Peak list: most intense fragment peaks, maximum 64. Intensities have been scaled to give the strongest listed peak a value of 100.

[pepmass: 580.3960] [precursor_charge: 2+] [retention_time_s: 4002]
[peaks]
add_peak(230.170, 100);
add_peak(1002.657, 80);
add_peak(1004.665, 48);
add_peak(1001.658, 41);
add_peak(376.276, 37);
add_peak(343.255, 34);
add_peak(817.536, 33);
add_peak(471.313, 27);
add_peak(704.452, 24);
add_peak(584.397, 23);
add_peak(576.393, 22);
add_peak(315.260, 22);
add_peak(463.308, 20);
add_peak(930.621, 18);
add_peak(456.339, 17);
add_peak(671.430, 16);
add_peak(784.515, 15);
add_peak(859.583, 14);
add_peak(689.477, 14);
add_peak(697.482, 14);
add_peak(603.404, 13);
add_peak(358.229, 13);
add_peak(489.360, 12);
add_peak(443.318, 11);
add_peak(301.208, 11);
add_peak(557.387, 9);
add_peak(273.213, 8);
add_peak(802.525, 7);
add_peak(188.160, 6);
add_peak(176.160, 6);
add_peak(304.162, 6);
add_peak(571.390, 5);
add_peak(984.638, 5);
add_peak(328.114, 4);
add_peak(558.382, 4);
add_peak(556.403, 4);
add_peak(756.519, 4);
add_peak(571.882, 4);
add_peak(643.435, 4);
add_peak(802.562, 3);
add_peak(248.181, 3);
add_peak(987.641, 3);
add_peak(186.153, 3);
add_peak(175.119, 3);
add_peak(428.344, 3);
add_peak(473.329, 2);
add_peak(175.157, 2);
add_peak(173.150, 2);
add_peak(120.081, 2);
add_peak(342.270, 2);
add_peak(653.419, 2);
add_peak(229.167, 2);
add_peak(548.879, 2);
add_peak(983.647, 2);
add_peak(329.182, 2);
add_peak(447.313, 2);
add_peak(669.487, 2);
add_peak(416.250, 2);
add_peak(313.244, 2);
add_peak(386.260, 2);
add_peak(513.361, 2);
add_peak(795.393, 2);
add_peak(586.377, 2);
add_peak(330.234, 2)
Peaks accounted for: {"376.276": "y1 +K(tmt)", "463.308": "y2 +S", "576.393": "y3 +L", "689.477": "y4 +I", "802.562": "y5 +L", "859.583": "y6 +G", "301.208": "b1 +(tmt)-A", "358.229": "b2 +G", "471.313": "b3 +L", "584.397": "b4 +I", "697.482": "b5 +L", "784.515": "b6 +S", "558.382": "y3-18", "273.213": "a1", "330.234": "a2", "443.318": "a3", "556.403": "a4", "669.487": "a5", "756.519": "a6", "571.390": "prec-18^2+", "571.882": "prec-17^2+", "230.170": "cleaved tag"}
Possible peptides: {"(tmt)-AGLILSK(tmt)": 0.99}
Formula: C48[13C]8H100N10[15N]2O13 | Calculated monoisotopic mass: 1158.7742 Da | Precursor error: +2.8 ppm | Matched intensity: 44% | Cleavages seen: 6 of 6 | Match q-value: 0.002 | Precursor neutral mass: 1158.777 Da

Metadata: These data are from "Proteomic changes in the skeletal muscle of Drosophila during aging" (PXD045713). Organism of origin: Drosophila melanogaster. Experimental condition: run type: fraction series; strain: w1118; material: thorax (skeletal muscle), male; mixed conditions: age 1 week and 8 weeks; fraction: 15. Proteolysis: trypsin. The instrument in this experiment was Orbitrap Fusion; ions were fragmented by HCD.